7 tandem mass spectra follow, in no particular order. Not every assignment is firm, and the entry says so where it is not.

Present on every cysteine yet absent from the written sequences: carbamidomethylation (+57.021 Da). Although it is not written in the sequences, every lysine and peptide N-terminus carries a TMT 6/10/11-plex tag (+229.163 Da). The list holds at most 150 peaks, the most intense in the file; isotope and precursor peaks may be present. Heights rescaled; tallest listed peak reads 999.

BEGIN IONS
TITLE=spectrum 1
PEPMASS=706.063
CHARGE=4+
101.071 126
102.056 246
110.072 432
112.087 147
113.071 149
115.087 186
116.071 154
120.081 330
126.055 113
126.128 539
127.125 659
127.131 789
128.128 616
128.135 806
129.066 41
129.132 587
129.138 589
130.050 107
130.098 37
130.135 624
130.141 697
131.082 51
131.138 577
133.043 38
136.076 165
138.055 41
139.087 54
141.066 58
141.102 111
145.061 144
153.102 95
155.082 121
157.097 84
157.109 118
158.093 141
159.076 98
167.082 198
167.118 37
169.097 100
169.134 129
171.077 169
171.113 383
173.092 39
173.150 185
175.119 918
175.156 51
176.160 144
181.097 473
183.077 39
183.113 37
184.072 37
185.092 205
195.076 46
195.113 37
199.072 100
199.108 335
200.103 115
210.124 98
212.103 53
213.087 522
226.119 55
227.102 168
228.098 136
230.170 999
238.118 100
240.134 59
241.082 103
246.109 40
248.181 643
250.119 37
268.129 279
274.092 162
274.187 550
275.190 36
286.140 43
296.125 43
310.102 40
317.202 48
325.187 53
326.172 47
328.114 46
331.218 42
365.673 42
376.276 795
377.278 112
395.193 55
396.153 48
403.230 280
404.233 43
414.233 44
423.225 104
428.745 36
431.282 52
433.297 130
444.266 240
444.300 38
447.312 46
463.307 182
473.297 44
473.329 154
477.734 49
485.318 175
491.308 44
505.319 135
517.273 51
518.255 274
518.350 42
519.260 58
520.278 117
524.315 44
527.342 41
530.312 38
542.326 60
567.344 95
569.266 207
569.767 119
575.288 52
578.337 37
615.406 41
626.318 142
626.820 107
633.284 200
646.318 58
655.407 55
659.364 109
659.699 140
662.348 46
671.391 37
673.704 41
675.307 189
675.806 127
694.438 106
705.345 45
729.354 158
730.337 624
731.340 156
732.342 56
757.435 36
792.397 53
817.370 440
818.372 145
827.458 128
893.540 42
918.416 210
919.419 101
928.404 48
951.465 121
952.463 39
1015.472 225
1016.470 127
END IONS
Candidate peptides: unassigned
Neutral mass: 2820.223 Da

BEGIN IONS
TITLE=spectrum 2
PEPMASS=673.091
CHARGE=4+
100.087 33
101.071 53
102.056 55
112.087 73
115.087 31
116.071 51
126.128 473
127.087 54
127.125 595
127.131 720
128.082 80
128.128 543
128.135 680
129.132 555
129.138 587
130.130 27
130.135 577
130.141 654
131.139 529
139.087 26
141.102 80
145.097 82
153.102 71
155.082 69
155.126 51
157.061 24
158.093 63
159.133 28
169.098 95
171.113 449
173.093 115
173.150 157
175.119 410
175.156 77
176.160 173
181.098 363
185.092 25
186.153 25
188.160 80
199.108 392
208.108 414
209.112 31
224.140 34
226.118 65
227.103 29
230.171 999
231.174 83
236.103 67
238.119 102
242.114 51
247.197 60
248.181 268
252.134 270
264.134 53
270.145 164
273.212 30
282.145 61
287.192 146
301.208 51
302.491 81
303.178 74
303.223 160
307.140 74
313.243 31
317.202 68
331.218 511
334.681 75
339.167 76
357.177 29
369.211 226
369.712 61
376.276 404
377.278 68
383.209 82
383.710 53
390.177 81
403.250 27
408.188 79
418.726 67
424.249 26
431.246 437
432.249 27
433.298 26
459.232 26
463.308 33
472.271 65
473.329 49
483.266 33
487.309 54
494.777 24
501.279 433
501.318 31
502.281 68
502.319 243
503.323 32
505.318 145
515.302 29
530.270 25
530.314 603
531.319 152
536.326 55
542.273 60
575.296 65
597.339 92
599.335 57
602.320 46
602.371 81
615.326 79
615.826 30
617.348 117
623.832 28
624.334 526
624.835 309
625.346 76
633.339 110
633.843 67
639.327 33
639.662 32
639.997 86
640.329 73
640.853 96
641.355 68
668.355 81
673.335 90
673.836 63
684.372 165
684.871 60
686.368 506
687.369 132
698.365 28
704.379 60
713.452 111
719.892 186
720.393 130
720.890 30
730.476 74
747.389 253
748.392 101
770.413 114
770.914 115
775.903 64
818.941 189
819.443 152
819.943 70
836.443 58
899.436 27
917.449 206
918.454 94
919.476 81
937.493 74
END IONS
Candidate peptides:
1) SNVSSPAT[Phospho]PTASSSSSTTPTRK, 55%
2) SNVSS[Phospho]PATPTASSSSSTTPTRK, 45%
Neutral mass: 2688.335 Da
Assignments for the first candidate:
mz,ion
230.17,whole tag
127.13,tag reporter
128.14,tag reporter
130.14,tag reporter
530.31,b_3
127.13,tag reporter
129.14,tag reporter
130.14,tag reporter
129.13,tag reporter
128.13,tag reporter
131.14,tag reporter
686.37,b_5-H2O
126.13,tag reporter
431.25,b_2
376.28,y_1
252.13,PTA-H2O internal
502.32,a_3
818.94,y_14^2
719.89,y_12^2
684.37,y_11^2
270.15,PTA internal
531.32,b_3+i
819.44,y_14^2+i
687.37,b_5-H2O+i
720.39,y_12^2+i
617.35,b_4
770.91,y_13^2+i
770.41,y_13^2
713.45,y_4-NH3
640.85,y_10^2
597.34,y_9^2
231.17,whole tag+i
730.48,y_4
112.09,imm. R-NH3
819.94,y_14^2+2i
317.20,b_1
641.36,y_10^2+i
377.28,y_1+i
684.87,y_11^2+i
704.38,b_5
599.34,b_4-H2O
503.32,a_3+i
720.89,y_12^2+2i
357.18,PTAS internal
403.25,a_2
432.25,b_2+i
130.13,tag reporter

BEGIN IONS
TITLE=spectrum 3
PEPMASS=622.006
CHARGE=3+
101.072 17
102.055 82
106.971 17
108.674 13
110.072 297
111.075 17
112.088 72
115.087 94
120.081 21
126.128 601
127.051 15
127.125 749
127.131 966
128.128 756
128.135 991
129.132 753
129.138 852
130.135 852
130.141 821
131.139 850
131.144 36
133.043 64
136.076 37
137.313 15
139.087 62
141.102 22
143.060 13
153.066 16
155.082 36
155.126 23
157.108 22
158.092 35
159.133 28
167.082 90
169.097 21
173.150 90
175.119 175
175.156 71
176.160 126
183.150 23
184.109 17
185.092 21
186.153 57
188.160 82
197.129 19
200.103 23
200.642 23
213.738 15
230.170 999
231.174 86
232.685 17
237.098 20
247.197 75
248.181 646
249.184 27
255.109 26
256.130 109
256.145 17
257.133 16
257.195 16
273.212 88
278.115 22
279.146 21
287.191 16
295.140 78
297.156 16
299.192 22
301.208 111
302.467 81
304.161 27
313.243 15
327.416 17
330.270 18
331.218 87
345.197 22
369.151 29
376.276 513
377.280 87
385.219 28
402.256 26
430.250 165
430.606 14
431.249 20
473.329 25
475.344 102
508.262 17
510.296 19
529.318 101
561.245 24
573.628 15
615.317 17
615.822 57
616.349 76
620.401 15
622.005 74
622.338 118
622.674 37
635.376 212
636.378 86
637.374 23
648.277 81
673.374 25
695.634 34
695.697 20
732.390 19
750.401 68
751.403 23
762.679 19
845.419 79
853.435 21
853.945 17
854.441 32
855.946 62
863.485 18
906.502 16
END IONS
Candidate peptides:
1) AEVSGGDRLDCVK, 99%
Calculated monoisotopic mass: 1862.9926 Da; Neutral mass: 1862.996 Da; Residues the ladder does not order: G6-D7
Assignments:
mz,ion
230.17,whole tag
128.14,tag reporter
127.13,tag reporter
129.14,tag reporter
130.14,tag reporter
131.14,tag reporter
130.14,tag reporter
128.13,tag reporter
129.13,tag reporter
127.13,tag reporter
126.13,tag reporter
376.28,y_1
635.38,y_3
430.25,b_2
622.34,precursor^3+i
301.21,b_1
475.34,y_2
529.32,b_3
273.21,a_1
377.28,y_1+i
636.38,y_3+i
231.17,whole tag+i
102.06,imm. E
845.42,b_7
616.35,b_4
622.01,precursor^3
112.09,imm. R-NH3
750.40,y_4
133.04,imm. C(cam)
615.82,y_9-H2O^2
622.67,precursor^3+2i
131.14,tag reporter
385.22,DRL internal
402.26,a_2
673.37,b_5
637.37,y_3+2i
751.40,y_4+i
431.25,b_2+i
732.39,y_4-H2O
510.30,y_6^2
863.49,y_5
615.32,b_10^2

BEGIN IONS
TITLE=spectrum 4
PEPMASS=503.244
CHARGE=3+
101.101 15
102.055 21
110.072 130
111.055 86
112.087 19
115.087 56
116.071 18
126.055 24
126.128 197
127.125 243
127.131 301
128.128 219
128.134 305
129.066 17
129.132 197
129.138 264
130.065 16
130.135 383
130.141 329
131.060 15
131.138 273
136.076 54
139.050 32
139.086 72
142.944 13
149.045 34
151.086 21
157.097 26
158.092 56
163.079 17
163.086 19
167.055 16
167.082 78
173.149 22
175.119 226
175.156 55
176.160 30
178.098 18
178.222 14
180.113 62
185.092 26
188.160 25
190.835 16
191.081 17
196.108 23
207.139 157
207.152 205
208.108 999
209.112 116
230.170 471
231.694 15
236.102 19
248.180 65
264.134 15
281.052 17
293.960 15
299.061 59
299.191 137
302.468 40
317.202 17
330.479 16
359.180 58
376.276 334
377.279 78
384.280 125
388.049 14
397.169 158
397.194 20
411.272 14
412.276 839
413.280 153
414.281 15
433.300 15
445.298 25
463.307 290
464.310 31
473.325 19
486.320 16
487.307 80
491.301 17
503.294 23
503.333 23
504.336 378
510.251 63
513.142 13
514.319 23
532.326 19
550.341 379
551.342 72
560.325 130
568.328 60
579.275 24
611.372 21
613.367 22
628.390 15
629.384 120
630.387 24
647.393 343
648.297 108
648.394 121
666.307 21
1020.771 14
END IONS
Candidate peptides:
1) S[Phospho]LSS[Phospho]PPSSK, 65%
2) S[Phospho]LS[Phospho]SPPSSK, 30%
Neutral mass: 1506.710 Da
Assignments for the first candidate:
mz,ion
412.28,b_2-H3PO4
230.17,whole tag
130.14,tag reporter
550.34,y_3
647.39,y_4
376.28,y_1
130.14,tag reporter
128.13,tag reporter
127.13,tag reporter
463.31,y_2
131.14,tag reporter
129.14,tag reporter
127.13,tag reporter
128.13,tag reporter
129.13,tag reporter
126.13,tag reporter
397.17,b_1
413.28,b_2-H3PO4+i
648.39,y_4+i
629.38,y_4-H2O
377.28,y_1+i
551.34,y_3+i
510.25,b_2
464.31,y_2+i
445.30,y_2-H2O
630.39,y_4-H2O+i
579.28,b_3-H2O
666.31,b_4-H3PO4
532.33,y_3-H2O
414.28,b_2-H3PO4+2i

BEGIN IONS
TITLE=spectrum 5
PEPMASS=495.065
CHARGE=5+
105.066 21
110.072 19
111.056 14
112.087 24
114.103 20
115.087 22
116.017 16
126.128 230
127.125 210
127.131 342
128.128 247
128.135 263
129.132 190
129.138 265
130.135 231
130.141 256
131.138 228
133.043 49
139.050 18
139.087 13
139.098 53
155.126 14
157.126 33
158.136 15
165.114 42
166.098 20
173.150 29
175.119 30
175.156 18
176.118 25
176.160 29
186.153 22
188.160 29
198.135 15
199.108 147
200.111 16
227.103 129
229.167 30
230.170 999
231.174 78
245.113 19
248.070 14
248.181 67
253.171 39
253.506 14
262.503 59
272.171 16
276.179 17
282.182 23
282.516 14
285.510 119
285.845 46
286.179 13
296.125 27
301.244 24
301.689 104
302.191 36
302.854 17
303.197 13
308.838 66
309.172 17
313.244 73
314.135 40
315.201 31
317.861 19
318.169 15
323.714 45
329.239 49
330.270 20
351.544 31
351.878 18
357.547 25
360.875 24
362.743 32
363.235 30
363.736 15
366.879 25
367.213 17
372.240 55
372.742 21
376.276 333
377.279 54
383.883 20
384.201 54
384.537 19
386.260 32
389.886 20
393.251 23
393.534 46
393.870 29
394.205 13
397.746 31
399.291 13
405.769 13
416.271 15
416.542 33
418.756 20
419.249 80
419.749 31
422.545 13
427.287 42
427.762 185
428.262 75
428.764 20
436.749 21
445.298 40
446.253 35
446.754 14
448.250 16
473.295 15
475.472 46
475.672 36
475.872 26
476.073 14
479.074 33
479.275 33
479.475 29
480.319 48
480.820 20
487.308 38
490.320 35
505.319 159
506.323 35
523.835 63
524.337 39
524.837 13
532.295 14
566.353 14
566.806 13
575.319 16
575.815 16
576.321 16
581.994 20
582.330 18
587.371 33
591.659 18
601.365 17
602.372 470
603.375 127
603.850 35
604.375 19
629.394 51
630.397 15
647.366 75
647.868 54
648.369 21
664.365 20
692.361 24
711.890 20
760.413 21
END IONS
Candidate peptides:
1) VSGRRS[Phospho]PESCSKPEK, 99%
Calculated monoisotopic mass: 2470.2972 Da; Neutral mass: 2470.289 Da; Residues the ladder does not order: none
Assignments:
mz,ion
230.17,whole tag
602.37,y_3
127.13,tag reporter
376.28,y_1
129.14,tag reporter
128.14,tag reporter
130.14,tag reporter
128.13,tag reporter
130.14,tag reporter
126.13,tag reporter
131.14,tag reporter
127.13,tag reporter
129.13,tag reporter
427.76,b_6-H3PO4^2
505.32,y_2
603.38,y_3+i
301.69,y_3^2
231.17,whole tag+i
647.37,y_7^2
428.26,b_6-H3PO4^2+i
523.84,y_5^2
262.50,b_5^3
377.28,y_1+i
647.87,y_7^2+i
629.39,b_4
133.04,imm. C(cam)
329.24,b_1
480.32,y_4^2
475.47,precursor-H3PO4^5
393.53,b_8^3
314.14,PES internal
445.30,a_3
524.34,y_5^2+i
487.31,y_2-H2O
475.67,precursor-H3PO4^5+i
302.19,y_3^2+i
603.85,y_6^2
506.32,y_2+i
315.20,b_4^2
393.87,b_8^3+i
296.13,PES-H2O internal
475.87,precursor-H3PO4^5+2i
301.24,a_1
112.09,imm. R-NH3
692.36,SCSK internal
393.25,b_5^2
760.41,y_9^2
648.37,y_7^2+2i
711.89,y_8^2
480.82,y_4^2+i
428.76,b_6-H3PO4^2+2i
604.38,y_3+2i
630.40,b_4+i
473.30,b_3
416.27,b_2
318.17,b_6^3
476.07,precursor-H3PO4^5+3i
524.84,y_5^2+2i
394.21,b_8^3+2i
422.55,b_9^3

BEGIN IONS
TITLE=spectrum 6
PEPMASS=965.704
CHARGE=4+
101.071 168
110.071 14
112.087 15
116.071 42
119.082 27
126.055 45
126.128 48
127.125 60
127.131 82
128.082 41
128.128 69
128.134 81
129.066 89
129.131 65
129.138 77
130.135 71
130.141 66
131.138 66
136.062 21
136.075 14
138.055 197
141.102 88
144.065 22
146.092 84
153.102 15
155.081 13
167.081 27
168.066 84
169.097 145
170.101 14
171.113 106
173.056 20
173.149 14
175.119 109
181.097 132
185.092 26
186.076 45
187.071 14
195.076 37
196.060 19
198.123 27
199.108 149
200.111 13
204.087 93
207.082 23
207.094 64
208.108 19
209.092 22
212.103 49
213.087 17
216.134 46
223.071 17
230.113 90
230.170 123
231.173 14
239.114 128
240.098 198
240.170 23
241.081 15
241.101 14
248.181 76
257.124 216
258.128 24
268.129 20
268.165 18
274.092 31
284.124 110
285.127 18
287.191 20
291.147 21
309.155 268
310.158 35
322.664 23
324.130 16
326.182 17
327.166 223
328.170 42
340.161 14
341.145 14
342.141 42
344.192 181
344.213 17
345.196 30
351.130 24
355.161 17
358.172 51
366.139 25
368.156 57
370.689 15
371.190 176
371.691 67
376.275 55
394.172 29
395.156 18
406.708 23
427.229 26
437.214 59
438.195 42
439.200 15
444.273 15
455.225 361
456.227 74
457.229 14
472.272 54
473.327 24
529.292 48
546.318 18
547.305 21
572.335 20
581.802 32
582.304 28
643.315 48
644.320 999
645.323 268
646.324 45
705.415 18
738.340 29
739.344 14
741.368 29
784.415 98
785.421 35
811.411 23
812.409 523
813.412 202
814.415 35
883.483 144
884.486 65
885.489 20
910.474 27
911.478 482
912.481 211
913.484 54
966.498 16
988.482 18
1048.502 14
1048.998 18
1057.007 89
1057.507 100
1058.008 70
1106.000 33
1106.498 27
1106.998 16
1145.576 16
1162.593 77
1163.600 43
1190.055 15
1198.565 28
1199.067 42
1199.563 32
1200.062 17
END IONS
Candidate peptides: unknown
Neutral mass: 3858.787 Da

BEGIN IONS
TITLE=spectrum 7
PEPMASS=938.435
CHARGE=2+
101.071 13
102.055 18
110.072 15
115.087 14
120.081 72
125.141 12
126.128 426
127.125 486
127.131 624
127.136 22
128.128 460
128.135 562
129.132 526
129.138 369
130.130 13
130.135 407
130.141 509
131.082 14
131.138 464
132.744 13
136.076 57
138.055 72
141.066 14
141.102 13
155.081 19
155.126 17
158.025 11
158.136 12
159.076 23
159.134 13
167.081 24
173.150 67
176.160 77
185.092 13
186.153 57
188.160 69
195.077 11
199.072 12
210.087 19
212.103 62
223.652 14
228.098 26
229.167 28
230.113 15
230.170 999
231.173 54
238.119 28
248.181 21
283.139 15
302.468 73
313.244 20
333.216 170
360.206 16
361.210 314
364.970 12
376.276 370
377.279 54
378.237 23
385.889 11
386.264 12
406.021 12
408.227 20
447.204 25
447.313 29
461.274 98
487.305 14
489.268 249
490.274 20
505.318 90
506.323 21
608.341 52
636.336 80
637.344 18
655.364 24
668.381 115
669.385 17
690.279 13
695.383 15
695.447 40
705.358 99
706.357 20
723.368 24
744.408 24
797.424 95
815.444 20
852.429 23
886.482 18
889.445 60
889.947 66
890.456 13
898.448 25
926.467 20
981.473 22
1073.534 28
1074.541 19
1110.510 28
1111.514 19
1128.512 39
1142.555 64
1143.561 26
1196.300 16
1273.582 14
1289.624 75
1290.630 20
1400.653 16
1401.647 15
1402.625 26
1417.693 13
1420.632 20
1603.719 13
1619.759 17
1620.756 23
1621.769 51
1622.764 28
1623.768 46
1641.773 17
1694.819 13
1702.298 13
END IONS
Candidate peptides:
1) MQFS[Phospho]FEEYEK, 99%
Calculated monoisotopic mass: 1874.8567 Da; Neutral mass: 1874.855 Da; Residues the ladder does not order: none
Assignments:
mz,ion
230.17,whole tag
127.13,tag reporter
128.14,tag reporter
129.13,tag reporter
130.14,tag reporter
127.13,tag reporter
131.14,tag reporter
128.13,tag reporter
126.13,tag reporter
130.14,tag reporter
376.28,y_1
129.14,tag reporter
361.21,b_1
489.27,b_2
333.22,a_1
668.38,y_3
705.36,b_4-H3PO4
461.27,a_2
797.42,y_4
505.32,y_2
636.34,b_3
1289.62,y_8-H3PO4
120.08,imm. F
889.95,precursor-H3PO4^2+i
1142.56,y_7-H3PO4
889.45,precursor-H3PO4^2
136.08,imm. Y
231.17,whole tag+i
377.28,y_1+i
608.34,a_3
1073.53,y_6
1110.51,b_7-H3PO4
1143.56,y_7-H3PO4+i
1402.63,b_9-H3PO4
852.43,b_5-H3PO4
981.47,b_6-H3PO4
127.14,tag reporter
506.32,y_2+i
490.27,b_2+i
1290.63,y_8-H3PO4+i
706.36,b_4-H3PO4+i
926.47,y_5
1074.54,y_6+i
1111.51,b_7-H3PO4+i
637.34,b_3+i
102.06,imm. E
669.39,y_3+i
1273.58,b_8-H3PO4
487.31,y_2-H2O
1417.69,y_9-H3PO4
890.46,precursor-H3PO4^2+2i
130.13,tag reporter
101.07,imm. Q

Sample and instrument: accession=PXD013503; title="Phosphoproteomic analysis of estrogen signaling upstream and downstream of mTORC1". The sample was obtained from Homo sapiens. The study examines how estrogen signaling in breast cancer cells acts upstream and downstream of mTORC1 by comparing phosphoproteomes of cells treated with estrogen alone or with estrogen plus the mTOR inhibitor rapamycin. The samples were TMT-labelled and pooled, and each run holds all conditions mixed. Acquisition was done on Q Exactive.